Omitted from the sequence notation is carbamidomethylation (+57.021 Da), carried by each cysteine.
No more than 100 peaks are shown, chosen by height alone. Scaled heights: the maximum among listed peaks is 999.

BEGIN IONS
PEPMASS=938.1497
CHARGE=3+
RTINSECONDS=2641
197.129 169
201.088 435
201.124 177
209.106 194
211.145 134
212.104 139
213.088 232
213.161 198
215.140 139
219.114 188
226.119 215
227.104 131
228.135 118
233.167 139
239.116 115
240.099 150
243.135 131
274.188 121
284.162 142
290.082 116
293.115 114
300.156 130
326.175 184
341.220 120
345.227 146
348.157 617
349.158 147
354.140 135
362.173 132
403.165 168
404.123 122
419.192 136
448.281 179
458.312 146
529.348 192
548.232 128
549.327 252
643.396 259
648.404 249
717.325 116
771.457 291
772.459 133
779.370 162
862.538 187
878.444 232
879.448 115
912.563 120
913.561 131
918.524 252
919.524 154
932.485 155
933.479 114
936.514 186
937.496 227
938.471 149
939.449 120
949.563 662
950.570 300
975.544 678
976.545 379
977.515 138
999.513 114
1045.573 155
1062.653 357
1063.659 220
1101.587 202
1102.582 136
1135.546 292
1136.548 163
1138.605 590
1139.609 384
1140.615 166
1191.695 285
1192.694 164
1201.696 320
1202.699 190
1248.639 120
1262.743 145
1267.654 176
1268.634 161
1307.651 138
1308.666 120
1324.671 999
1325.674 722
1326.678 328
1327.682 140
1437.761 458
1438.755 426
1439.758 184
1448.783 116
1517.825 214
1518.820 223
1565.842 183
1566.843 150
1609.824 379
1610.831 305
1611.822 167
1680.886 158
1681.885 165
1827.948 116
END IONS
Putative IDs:
1. LVQQNCELFDKLGEYGFQNALAVR, 99%
Molecular formula: C125H194N34O38S
Cleavages seen: 17 of 23
Organism: Cavia porcellus
Observed mass: 2811.427 Da
Annotation:
- b2+, 213.161
- y2+, 274.188
- int LGE, 300.156
- b3+, 341.220
- y3+, 345.227
- int CEL, 403.165
- int NCE, 404.123
- y4+, 458.312
- y5+, 529.348
- y6+, 643.396
- y7+, 771.457
- y7+ iso1, 772.459
- y8+, 918.524
- y8+ iso1, 919.524
- precursor-NH3+++, 932.485
- y9+, 975.544
- y9+ iso1, 976.545
- y10+, 1138.605
- y10+ iso1, 1139.609
- y10+ iso2, 1140.615
- y11+, 1267.654
- y12-NH3+, 1307.651
- y12-NH3+ iso1, 1308.666
- y12+, 1324.671
- y12+ iso1, 1325.674
- y12+ iso2, 1326.678
- y12+ iso3, 1327.682
- y13+, 1437.761
- y13+ iso1, 1438.755
- y13+ iso2, 1439.758
- y14+, 1565.842
- y14+ iso1, 1566.843
- y15+, 1680.886
- y15+ iso1, 1681.885
- y16+, 1827.948

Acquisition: The study covers Rattus norvegicus and Cavia porcellus. Experimental condition: run type: fraction series; material: cochlea (whole tissue); health: healthy; extract: SDS-PAGE in-gel trypsin digest; fraction: gel slice 4. Protease used: trypsin. Run on Q Exactive, fragmented with HCD.